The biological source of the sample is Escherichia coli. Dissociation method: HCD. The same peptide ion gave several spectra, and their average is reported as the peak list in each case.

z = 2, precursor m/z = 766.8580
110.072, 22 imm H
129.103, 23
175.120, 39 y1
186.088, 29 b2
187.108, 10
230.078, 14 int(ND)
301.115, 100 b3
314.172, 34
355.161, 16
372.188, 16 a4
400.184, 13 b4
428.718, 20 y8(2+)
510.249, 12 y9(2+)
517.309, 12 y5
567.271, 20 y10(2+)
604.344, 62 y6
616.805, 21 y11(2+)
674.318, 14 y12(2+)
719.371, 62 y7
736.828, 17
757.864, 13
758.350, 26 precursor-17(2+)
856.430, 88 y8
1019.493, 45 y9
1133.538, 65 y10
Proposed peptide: ANDVNYHDSGATIR
Conf.: 99%
Also possible: none
Modifications: none; Formula: C63H97N21O24; Calculated mass: 1531.7015 Da; Bond coverage: 9 of 13; Residues whose order the peaks leave open: A1-N2, G10-I13